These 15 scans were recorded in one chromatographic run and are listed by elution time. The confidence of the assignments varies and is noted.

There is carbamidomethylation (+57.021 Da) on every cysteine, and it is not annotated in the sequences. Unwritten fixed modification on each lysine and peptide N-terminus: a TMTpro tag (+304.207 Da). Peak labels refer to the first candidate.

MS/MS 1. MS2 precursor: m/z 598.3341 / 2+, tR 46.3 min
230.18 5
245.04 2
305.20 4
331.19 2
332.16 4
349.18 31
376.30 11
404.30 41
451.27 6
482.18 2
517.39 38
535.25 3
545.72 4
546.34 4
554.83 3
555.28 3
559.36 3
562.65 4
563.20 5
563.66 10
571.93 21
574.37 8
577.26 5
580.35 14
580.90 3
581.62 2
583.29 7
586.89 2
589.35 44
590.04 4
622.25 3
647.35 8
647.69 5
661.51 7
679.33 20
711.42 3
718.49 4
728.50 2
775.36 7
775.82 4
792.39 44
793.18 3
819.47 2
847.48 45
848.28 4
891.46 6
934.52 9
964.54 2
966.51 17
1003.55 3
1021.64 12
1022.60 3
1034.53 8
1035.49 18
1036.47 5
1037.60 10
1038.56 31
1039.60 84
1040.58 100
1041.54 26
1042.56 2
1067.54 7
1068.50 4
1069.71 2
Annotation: none
Top hit: not identified
Precursor neutral mass: 1194.654 Da

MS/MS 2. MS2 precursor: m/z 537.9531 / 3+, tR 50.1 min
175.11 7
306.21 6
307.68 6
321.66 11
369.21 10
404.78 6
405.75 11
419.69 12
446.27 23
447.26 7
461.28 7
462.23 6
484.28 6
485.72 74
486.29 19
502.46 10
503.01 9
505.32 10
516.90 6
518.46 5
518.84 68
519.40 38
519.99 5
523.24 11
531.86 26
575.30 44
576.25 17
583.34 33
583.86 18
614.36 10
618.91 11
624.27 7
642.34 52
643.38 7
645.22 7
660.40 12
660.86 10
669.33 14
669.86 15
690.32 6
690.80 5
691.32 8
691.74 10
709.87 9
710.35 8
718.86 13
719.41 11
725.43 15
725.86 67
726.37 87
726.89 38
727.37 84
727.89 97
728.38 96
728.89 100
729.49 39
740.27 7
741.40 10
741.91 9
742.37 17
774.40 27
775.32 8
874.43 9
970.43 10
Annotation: 175.11 -> y1 | 645.22 -> y5 | 774.40 -> y6 | 970.43 -> y8 | 485.72 -> y8++ | 505.32 -> b2 | 642.34 -> b3 | 321.66 -> b3++ | 419.69 -> b5++ | 484.28 -> b6++ | 719.41 -> b10++ | 624.27 -> b3-H2O | 518.84 -> b7-H2O++ | 710.35 -> b10-H2O++ | 614.36 -> a3 | 643.38 -> b3 13C | 775.32 -> y6 13C
Top hit: LSHPVESYGYR [less likely, 30%]
Precursor neutral mass: 1610.837 Da

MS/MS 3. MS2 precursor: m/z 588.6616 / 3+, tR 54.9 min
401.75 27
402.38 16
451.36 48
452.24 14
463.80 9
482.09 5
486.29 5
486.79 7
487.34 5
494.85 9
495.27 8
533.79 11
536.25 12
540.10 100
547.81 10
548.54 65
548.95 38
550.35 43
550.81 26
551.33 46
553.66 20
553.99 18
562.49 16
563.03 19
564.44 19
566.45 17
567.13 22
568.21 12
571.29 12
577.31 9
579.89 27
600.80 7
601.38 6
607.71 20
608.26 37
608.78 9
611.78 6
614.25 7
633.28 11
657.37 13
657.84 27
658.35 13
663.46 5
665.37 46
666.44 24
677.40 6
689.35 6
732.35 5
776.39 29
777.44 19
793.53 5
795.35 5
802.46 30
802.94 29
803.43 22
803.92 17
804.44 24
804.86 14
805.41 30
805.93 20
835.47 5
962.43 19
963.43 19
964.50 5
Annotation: 451.36 -> y1 | 550.35 -> y2 | 665.37 -> y3 | 802.46 -> y4 | 401.75 -> y4++ | 494.85 -> y5++ | 677.40 -> b4 | 776.39 -> b5 | 962.43 -> b6 | 608.26 -> b8++ | 657.37 -> b9++ | 452.24 -> y1 13C | 666.44 -> y3 13C | 777.44 -> b5 13C
Top hit: NNSGVWHDVK [highly likely, 95%]
Calculated monoisotopic mass: 1762.9612 Da
Explained intensity: 30%
Bond coverage: 6 of 9
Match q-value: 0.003
Protein: Zinc finger CGNR domain-containing protein (KY5_0452c, A0A291Q166)
Precursor neutral mass: 1762.963 Da

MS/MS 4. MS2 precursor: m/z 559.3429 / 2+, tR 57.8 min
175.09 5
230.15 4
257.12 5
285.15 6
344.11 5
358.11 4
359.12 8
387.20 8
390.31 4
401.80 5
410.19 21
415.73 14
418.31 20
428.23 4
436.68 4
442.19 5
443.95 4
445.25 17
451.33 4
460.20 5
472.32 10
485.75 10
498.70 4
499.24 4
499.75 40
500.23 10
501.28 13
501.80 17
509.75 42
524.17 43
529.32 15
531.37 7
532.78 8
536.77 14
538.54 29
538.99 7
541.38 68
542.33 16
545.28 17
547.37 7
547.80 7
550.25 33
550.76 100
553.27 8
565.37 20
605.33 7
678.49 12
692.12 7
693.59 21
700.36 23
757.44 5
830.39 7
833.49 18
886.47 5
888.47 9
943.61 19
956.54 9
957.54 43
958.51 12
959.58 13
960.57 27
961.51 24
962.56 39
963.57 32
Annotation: 175.09 -> y1 | 553.27 -> y5 | 700.36 -> y6 | 418.31 -> b1 | 565.37 -> b2 | 830.39 -> b5 | 415.73 -> b5++ | 943.61 -> b6 | 472.32 -> b6++ | 547.37 -> b2-H2O | 390.31 -> a1 | 550.76 -> precursor-H2O++
Top hit: IFAGHLR [about even, 60%]
Precursor neutral mass: 1116.671 Da

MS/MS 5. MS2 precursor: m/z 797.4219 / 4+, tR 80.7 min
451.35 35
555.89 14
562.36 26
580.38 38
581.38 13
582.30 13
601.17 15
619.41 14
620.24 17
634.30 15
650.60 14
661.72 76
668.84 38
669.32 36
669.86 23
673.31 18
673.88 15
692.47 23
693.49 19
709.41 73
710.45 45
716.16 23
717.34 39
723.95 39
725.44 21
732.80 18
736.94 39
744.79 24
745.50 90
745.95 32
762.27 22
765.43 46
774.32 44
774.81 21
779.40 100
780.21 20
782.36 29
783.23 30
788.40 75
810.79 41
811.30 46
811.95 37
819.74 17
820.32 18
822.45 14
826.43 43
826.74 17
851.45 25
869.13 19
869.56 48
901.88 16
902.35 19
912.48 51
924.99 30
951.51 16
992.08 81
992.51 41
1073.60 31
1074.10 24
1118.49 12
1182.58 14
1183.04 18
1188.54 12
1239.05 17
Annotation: 788.40 -> y13++ | 580.38 -> b3 | 619.41 -> y4-H2O | 562.36 -> b3-H2O | 620.24 -> y4-NH3 or b10++ | 581.38 -> b3 13C
Top hit: AFGLATDGSDTDRRGVFLAPTPLYWR [less likely, 25%]
Precursor neutral mass: 3185.658 Da

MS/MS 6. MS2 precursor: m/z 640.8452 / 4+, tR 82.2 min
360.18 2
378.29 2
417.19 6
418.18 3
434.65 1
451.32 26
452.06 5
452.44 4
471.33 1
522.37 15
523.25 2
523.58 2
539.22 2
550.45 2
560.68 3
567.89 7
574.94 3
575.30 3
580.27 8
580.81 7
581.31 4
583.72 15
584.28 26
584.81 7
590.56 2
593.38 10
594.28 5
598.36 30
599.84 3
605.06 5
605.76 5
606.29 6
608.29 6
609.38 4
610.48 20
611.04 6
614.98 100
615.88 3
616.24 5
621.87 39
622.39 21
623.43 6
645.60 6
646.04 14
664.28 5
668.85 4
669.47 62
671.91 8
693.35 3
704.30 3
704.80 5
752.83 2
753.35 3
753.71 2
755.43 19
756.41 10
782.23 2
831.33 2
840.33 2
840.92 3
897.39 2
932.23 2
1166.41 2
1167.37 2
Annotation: none
Top hit: unknown
Precursor neutral mass: 2559.352 Da

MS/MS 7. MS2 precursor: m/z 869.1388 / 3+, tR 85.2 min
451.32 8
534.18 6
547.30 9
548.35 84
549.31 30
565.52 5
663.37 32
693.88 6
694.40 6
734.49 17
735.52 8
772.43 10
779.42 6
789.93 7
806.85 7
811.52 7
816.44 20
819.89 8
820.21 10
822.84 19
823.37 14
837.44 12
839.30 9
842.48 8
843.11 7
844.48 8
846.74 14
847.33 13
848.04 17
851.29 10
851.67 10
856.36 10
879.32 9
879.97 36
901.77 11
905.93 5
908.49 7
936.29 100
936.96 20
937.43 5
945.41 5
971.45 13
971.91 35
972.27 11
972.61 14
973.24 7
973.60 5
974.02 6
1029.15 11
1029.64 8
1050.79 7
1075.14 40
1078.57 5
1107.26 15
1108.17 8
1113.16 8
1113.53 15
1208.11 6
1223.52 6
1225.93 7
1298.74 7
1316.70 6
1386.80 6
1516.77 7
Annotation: none
Top hit: none found
Precursor neutral mass: 2604.395 Da

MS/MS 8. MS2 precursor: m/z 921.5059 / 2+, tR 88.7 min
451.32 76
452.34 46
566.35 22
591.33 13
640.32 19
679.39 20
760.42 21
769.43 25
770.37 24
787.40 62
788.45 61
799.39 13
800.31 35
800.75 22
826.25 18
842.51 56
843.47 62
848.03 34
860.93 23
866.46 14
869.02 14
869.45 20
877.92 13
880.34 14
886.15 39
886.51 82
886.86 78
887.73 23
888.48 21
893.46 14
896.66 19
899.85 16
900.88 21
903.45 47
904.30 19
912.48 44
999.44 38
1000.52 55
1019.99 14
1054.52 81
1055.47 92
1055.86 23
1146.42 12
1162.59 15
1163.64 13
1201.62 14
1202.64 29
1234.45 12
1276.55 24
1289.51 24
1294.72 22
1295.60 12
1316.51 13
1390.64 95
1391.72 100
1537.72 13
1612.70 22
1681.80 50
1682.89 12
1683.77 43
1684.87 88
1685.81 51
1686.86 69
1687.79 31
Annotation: none
Top hit: none found
Precursor neutral mass: 1840.997 Da

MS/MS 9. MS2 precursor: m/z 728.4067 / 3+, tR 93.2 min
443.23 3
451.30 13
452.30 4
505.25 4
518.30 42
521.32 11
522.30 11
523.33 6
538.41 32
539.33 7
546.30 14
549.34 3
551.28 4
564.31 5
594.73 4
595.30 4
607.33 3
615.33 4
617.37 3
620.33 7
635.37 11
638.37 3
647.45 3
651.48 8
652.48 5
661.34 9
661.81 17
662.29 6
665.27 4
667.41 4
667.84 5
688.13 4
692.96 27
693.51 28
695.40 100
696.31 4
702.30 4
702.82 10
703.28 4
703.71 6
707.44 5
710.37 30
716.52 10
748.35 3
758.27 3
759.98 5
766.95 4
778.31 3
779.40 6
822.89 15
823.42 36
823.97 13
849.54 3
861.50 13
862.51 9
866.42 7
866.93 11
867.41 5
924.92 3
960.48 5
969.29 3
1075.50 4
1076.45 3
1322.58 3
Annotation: none
Top hit: unidentified
Precursor neutral mass: 2182.198 Da

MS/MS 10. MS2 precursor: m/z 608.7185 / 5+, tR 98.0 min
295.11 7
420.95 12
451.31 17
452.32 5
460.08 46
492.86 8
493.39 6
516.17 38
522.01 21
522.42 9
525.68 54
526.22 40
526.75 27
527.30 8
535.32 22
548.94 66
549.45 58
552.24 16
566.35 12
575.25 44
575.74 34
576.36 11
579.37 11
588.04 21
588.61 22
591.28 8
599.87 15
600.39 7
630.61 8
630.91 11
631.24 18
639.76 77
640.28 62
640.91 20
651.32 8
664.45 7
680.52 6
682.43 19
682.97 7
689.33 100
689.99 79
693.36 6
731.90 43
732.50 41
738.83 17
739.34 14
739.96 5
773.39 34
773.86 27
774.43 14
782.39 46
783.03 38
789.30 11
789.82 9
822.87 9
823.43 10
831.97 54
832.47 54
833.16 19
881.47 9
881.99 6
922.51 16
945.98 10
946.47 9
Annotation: 525.68 -> y8++ | 575.25 -> y9++ | 639.76 -> y10++ | 689.33 -> y11++ | 460.08 -> y11+++ | 738.83 -> y12++ | 789.30 -> y13++ | 682.43 -> b9++ | 731.90 -> b10++ | 782.39 -> b11++ | 832.47 -> b12++ | 881.47 -> b13++ | 945.98 -> b14++
Top hit: FLDILRDEGVTVVEVGDWEHHNR [highly likely, 90%]
Calculated monoisotopic mass: 3038.5535 Da
Explained intensity: 34%
Bond coverage: 7 of 22
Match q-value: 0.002
Protein: N-acetylmuramoyl-L-alanine amidase domain-containing protein (KY5_5376c, A0A291QFY1)
Precursor neutral mass: 3038.556 Da

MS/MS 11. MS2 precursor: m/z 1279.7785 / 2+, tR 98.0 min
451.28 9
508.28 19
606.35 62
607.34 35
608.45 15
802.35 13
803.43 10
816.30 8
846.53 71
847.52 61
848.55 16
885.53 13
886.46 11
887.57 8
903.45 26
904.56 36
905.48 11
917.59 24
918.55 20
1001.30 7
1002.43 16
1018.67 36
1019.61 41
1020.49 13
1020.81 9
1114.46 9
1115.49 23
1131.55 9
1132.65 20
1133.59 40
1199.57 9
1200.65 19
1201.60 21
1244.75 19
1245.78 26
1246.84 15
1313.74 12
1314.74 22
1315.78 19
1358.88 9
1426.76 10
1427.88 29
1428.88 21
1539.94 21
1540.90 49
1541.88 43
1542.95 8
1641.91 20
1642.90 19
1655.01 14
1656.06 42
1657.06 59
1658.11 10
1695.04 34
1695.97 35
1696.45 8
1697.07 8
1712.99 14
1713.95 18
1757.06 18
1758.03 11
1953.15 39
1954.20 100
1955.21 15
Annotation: none
Top hit: no peptide assigned
Precursor neutral mass: 2557.542 Da

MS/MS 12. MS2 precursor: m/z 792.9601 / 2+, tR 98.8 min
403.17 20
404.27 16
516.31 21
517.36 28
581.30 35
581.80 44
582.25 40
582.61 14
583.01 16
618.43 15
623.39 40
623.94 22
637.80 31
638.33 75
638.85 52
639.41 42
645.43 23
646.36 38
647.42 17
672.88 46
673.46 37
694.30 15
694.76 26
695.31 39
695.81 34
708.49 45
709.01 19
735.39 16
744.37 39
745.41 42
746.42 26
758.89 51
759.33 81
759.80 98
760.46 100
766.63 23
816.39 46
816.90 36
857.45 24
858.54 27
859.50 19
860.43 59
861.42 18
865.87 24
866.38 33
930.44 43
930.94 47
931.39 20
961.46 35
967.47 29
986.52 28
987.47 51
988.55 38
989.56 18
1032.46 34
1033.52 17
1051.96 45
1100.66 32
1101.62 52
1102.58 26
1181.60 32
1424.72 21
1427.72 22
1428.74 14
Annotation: none
Top hit: unknown
Precursor neutral mass: 1583.906 Da

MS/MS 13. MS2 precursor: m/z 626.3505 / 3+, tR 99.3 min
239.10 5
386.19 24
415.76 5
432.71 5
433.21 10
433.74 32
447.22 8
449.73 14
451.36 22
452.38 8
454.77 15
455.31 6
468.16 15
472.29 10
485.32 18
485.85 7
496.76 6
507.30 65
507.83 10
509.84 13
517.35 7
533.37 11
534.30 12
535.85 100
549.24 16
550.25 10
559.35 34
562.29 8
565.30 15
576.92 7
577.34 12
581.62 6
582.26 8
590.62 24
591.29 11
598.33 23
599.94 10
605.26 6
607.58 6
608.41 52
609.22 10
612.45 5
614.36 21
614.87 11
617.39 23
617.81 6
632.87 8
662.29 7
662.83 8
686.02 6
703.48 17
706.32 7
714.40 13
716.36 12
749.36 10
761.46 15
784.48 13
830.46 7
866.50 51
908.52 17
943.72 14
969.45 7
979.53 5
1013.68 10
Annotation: none
Top hit: not identified
Precursor neutral mass: 1876.030 Da

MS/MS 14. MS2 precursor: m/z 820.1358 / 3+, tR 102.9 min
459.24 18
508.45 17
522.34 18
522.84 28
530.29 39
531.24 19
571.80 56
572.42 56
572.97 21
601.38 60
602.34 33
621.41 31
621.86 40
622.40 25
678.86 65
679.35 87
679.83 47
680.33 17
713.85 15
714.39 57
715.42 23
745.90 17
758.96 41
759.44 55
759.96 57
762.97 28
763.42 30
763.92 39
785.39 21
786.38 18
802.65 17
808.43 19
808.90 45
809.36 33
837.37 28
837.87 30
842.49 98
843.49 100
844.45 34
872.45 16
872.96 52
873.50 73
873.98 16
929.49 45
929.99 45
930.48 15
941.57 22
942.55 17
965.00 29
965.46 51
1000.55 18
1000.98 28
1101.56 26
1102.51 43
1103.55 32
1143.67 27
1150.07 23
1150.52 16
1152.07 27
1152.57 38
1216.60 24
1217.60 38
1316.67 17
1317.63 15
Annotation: none
Top hit: unassigned
Precursor neutral mass: 2457.386 Da

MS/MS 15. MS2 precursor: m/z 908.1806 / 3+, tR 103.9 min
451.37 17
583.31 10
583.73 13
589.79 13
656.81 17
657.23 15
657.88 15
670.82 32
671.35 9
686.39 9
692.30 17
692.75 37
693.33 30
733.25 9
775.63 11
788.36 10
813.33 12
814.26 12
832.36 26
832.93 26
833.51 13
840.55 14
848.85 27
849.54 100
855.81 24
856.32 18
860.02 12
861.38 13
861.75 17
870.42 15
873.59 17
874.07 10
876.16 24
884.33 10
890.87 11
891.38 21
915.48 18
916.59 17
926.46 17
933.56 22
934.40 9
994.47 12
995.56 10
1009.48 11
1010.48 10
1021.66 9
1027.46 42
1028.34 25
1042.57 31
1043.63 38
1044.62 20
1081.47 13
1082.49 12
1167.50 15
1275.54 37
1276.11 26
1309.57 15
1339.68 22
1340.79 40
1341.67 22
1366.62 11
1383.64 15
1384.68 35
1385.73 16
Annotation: 733.25 -> y7 | 832.36 -> y8 | 1042.57 -> y10 | 1339.68 -> y13 | 670.82 -> y13++ | 933.56 -> b6 | 1383.64 -> b10 | 915.48 -> b6-H2O | 934.40 -> b6 13C
Top hit: TVLESVSYEAPSLPIVSTLTGVR [about even, 55%]
Precursor neutral mass: 2721.520 Da

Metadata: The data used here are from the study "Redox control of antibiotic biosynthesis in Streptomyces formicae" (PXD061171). Taxon: Streptomyces formicae. Recorded for this sample: material: whole-cell biomass; medium: SFM agar; time: 5 days growth. Digest: trypsin. Instrument: Orbitrap Eclipse, CID. Expect fragment mass errors of up to 0.5 m/z.